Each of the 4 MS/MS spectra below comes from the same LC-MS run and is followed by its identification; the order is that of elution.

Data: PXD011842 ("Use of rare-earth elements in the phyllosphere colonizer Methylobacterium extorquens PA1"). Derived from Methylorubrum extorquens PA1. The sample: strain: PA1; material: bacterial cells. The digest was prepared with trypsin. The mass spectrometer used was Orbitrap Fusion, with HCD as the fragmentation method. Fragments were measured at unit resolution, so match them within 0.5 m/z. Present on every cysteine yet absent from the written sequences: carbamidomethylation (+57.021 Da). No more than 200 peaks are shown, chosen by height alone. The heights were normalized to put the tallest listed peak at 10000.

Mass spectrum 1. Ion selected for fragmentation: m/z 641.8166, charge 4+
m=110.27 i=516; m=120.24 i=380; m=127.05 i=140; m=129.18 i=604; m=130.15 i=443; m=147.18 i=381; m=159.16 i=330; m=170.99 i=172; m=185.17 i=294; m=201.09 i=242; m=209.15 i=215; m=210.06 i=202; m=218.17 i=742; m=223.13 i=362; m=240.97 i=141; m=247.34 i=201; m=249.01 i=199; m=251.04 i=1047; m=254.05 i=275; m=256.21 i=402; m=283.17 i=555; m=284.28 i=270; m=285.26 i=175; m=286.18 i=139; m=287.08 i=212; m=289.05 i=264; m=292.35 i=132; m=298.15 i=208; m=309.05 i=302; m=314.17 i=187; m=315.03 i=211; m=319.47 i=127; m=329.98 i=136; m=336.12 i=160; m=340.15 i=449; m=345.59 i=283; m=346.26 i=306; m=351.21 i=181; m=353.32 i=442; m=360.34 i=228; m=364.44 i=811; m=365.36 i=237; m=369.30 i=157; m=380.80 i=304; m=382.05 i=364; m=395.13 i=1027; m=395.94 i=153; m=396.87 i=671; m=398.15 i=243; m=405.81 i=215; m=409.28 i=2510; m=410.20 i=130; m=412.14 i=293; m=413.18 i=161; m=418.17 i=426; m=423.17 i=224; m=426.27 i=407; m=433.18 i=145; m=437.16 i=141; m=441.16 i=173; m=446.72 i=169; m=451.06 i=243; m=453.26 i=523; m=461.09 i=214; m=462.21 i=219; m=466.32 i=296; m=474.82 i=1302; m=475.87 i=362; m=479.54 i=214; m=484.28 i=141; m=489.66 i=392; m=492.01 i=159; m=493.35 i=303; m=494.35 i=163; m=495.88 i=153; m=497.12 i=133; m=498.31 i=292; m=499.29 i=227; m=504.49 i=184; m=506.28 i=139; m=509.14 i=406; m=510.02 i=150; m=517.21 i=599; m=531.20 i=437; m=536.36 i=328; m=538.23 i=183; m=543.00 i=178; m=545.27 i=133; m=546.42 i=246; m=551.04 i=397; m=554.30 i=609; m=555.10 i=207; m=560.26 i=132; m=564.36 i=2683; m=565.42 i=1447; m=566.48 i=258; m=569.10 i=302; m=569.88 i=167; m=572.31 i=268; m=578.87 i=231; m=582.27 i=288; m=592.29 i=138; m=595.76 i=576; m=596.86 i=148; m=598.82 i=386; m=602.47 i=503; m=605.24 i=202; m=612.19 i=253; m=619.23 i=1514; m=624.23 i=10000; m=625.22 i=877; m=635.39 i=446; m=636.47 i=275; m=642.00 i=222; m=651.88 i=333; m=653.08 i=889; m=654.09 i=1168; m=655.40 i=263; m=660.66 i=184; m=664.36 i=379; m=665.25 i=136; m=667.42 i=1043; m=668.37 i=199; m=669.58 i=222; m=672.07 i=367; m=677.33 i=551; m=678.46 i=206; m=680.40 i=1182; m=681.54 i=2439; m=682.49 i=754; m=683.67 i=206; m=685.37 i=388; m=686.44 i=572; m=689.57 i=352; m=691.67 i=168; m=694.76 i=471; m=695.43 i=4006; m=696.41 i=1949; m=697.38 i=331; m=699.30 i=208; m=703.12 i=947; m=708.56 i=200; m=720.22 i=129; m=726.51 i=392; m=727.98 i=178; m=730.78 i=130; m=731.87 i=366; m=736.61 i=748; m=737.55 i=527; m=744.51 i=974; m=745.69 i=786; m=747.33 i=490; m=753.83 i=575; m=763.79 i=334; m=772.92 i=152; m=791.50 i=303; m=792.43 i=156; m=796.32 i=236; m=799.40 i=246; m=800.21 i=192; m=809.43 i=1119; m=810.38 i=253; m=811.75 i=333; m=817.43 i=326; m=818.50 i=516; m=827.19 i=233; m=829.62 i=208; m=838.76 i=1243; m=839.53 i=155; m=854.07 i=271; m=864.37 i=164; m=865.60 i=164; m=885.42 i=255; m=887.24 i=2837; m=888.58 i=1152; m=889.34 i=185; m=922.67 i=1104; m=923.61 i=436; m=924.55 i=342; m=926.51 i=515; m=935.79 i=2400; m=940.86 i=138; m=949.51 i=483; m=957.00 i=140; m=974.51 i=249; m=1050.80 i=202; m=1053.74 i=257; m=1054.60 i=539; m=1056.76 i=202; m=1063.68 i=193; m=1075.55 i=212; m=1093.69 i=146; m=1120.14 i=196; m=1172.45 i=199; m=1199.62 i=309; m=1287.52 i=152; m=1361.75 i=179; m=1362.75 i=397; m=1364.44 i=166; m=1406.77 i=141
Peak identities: 129.18 y1-H2O, 147.18 y1, 159.16 Imm-W, 218.17 y2, 346.26 b3-H2O, 364.44 b3, 466.32 y4, 493.35 b4, 564.36 b5, 565.42 y5, 566.48 y5 isotope, 624.23 y11++ or y17+++, 653.08 y12++, 667.42 a6 or b18+++, 680.40 y6, 681.54 y13++, 695.43 b6, 696.41 b6 isotope, 809.43 y7, 810.38 y7 isotope, 838.76 y15++, 887.24 y16++, 922.67 y8, 923.61 y8 isotope, 935.79 y17++, 1075.55 b9
Best candidate: HLLEAMPPWQGGGHMIEDVTFAK
How sure: secure
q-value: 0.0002
Precursor neutral mass: 2563.237 Da

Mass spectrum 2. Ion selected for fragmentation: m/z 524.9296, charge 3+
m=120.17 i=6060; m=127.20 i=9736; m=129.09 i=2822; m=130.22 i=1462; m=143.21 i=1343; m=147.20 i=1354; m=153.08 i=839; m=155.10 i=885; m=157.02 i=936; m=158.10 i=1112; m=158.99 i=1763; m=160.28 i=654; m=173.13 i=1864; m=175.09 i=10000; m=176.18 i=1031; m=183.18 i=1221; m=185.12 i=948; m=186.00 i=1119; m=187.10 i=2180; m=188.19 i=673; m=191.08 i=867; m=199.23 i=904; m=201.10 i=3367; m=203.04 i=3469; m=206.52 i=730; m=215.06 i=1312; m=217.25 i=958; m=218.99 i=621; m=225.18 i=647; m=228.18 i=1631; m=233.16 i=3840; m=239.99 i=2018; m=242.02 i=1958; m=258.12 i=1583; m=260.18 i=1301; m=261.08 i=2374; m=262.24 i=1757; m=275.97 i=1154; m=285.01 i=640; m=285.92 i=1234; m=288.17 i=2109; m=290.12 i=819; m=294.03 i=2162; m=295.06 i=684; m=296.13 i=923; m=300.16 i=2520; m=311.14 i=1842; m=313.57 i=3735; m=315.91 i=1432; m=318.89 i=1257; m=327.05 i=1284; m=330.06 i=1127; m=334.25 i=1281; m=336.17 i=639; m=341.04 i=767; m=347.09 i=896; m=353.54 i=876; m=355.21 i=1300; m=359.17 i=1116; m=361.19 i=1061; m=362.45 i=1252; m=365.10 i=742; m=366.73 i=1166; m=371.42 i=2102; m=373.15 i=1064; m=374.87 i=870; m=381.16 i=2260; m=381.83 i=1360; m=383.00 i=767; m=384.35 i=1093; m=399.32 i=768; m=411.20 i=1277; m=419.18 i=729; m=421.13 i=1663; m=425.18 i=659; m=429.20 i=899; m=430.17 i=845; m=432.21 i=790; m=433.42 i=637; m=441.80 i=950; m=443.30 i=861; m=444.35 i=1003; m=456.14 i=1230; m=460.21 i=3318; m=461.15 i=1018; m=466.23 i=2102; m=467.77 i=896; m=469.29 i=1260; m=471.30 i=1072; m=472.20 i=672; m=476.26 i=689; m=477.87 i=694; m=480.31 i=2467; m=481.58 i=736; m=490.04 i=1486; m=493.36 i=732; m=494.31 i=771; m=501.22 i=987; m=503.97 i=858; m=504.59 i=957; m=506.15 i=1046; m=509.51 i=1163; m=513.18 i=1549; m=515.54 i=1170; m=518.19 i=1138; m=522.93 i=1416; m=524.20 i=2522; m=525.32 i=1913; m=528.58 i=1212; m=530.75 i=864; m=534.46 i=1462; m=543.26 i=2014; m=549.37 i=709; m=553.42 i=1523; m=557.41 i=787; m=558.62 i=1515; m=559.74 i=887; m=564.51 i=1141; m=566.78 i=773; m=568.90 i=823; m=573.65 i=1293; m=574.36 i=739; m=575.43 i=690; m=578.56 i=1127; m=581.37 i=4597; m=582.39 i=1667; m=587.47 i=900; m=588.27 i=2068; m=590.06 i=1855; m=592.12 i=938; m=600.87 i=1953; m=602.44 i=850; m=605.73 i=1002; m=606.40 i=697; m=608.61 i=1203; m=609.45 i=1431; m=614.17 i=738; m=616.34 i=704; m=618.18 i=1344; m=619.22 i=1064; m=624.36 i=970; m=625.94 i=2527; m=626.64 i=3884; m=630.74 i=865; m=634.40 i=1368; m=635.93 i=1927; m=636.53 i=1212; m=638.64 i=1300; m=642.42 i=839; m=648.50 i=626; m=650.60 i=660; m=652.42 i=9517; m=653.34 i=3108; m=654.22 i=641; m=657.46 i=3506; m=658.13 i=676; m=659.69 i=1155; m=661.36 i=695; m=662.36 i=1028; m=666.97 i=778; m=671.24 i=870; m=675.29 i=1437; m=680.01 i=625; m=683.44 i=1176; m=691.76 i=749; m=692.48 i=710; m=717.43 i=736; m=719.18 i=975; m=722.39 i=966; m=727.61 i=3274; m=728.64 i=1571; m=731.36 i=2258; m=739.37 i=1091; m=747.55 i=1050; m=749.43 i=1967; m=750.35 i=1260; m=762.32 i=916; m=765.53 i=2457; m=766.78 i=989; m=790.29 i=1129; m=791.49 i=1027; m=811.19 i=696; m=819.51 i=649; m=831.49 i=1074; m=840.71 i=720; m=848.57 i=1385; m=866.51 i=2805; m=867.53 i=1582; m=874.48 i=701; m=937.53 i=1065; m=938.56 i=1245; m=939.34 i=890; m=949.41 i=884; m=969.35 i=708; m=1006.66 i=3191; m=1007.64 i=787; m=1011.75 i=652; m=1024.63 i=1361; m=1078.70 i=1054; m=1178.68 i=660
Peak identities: 120.17 Imm-F, 147.20 y1, 175.09 a2, 185.12 b2-H2O, 203.04 b2, 290.12 b3, 318.89 b7++, 359.17 b4-H2O, 460.21 b5-H2O, 461.15 b5-H2O isotope, 469.29 y8++, 480.31 y3, 549.37 b6, 581.37 y4, 582.39 y4 isotope, 642.42 y12++, 652.42 y5, 653.34 y5 isotope, 765.53 y6, 866.51 y7, 867.53 y7 isotope, 937.53 y8, 1024.63 y9, 1178.68 y11-H2O
Best candidate: AMSSTASATLATWFK
How sure: secure
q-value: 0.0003
Precursor neutral mass: 1571.767 Da

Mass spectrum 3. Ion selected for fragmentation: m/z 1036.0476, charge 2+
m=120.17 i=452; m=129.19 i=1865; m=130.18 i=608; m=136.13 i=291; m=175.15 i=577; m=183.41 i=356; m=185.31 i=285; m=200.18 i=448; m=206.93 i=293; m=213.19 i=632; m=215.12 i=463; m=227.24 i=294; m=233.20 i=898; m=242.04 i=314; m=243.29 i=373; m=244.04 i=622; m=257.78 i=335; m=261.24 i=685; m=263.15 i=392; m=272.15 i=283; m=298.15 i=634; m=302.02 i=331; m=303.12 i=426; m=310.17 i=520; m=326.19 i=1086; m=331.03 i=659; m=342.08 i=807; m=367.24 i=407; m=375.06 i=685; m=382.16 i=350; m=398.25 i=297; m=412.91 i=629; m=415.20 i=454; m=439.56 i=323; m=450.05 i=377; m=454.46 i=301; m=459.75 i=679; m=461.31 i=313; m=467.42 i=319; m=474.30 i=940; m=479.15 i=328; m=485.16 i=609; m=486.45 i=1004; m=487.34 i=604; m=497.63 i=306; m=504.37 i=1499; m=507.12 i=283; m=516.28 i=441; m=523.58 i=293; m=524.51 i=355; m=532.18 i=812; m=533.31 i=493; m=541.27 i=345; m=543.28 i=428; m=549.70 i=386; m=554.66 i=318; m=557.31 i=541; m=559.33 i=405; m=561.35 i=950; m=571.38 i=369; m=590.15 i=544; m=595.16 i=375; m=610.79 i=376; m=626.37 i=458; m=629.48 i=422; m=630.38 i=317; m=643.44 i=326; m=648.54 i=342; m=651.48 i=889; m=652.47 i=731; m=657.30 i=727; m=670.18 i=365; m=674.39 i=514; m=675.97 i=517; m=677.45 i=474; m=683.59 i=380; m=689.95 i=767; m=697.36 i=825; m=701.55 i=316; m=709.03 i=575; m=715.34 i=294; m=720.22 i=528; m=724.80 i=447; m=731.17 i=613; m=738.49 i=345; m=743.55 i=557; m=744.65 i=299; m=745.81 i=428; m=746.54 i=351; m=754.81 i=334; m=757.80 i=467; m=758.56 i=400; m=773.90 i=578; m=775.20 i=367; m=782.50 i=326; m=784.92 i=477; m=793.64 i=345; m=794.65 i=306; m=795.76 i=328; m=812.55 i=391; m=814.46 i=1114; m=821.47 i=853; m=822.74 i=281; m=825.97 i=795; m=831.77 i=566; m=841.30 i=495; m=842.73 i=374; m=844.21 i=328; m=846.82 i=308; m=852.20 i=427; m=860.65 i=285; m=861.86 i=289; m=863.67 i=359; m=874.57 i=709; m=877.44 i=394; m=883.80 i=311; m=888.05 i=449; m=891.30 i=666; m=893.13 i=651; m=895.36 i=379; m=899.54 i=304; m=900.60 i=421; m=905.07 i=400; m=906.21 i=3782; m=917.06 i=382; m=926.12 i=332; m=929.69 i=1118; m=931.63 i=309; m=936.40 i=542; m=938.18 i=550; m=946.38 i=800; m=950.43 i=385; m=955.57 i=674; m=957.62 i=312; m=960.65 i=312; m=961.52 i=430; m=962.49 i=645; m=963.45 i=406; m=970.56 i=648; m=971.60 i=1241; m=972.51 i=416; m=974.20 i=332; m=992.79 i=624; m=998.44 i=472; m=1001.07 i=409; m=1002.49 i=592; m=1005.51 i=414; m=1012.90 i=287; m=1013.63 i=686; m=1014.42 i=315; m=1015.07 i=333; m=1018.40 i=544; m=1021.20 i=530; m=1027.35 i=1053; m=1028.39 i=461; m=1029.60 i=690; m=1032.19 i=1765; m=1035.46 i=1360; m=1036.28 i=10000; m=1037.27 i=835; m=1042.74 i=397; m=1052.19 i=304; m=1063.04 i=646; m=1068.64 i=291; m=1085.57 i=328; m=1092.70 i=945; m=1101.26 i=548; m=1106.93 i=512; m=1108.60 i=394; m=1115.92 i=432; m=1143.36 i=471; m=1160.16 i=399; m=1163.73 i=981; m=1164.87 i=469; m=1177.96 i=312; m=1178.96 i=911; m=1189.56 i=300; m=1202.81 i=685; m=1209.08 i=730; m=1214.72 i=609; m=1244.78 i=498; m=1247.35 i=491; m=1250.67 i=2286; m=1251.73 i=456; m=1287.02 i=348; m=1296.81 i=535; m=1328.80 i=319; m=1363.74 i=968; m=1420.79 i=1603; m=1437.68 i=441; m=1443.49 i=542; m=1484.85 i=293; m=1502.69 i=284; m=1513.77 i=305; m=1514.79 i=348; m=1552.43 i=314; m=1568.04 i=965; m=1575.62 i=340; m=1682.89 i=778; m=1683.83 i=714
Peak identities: 136.13 Imm-Y, 175.15 y1, 233.20 a2, 243.29 b2-H2O, 261.24 b2, 474.30 y4, 504.37 b4, 651.48 b5, 743.55 y7, 744.65 y7 isotope, 814.46 y8, 821.47 b7, 906.21 y17++, 929.69 y9, 1027.35 prec-H2O++, 1092.70 y10, 1163.73 y11, 1164.87 y11 isotope, 1250.67 y12, 1251.73 y12 isotope, 1328.80 b12, 1363.74 y13, 1420.79 y14, 1484.85 b14, 1568.04 y15, 1682.89 y16, 1683.83 y16 isotope
Best candidate: FIKDFGLSAYDAGVLVAER
How sure: secure
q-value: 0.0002
Precursor neutral mass: 2070.081 Da

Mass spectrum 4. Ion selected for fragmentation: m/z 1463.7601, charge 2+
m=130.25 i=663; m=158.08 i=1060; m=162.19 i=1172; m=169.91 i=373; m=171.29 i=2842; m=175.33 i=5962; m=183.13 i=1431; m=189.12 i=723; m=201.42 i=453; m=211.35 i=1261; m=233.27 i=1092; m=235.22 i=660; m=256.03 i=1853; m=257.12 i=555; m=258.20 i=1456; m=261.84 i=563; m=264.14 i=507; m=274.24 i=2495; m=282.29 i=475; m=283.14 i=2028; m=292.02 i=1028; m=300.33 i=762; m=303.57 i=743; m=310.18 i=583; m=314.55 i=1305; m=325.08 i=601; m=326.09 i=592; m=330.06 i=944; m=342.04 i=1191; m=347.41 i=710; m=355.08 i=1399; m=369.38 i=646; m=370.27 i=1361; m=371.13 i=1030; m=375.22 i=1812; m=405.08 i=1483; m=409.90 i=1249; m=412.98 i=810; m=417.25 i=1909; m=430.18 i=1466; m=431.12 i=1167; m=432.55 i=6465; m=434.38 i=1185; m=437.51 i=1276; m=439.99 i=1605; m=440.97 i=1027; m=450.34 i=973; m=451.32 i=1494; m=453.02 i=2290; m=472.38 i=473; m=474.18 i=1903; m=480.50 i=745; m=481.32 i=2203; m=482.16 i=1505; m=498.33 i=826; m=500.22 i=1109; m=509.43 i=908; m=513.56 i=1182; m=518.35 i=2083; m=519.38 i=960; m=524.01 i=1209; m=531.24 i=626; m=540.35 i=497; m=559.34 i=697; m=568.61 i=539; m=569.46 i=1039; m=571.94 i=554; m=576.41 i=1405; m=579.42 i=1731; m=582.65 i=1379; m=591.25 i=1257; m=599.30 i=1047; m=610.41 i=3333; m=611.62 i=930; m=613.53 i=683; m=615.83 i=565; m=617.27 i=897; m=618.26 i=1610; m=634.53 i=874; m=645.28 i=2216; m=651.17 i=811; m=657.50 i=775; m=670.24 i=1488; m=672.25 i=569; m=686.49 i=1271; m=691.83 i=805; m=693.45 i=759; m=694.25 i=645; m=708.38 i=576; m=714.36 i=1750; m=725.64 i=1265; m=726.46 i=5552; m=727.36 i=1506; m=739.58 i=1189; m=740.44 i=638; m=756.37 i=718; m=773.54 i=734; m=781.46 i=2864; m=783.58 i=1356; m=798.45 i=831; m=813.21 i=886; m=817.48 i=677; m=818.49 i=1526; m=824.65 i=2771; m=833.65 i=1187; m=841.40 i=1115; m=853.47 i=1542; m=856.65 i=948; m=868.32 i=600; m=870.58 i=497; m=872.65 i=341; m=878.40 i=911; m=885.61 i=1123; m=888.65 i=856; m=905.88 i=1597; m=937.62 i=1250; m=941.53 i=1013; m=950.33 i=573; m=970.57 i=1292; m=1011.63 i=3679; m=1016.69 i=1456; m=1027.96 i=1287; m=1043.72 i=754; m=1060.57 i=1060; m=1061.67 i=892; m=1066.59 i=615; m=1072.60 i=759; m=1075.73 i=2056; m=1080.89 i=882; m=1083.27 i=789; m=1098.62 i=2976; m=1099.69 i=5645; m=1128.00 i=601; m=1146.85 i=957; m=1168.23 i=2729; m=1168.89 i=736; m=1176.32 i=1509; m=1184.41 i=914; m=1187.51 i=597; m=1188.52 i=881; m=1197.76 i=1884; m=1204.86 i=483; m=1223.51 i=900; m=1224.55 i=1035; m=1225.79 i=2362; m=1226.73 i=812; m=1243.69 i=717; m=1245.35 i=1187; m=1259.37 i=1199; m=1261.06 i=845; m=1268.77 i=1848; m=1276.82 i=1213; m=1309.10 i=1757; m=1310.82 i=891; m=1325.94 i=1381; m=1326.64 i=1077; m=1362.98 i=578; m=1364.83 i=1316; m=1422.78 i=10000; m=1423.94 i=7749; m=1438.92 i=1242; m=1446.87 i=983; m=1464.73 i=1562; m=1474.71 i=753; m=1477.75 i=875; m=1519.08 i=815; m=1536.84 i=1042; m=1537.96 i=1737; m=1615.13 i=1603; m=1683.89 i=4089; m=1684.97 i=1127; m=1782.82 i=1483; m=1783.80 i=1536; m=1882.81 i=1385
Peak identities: 175.33 y1, 233.27 a2, 274.24 y2, 375.22 y3, 432.55 y4, 518.35 b5-H2O, 519.38 b5-H2O isotope, 579.42 y5, 708.38 y6-H2O, 726.46 y6, 727.36 y6 isotope, 817.48 b8, 841.40 y7, 870.58 b9-H2O, 888.65 b9, 1011.63 y9, 1016.69 b10, 1098.62 y10, 1225.79 b12-H2O, 1243.69 b12, 1268.77 y12, 1422.78 y14, 1423.94 y14 isotope, 1536.84 y15, 1683.89 y16, 1684.97 y16 isotope
Best candidate: FLSTSPLAAQQVFNPGGLSGLDFFGTVR
How sure: secure
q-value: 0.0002
Precursor neutral mass: 2925.506 Da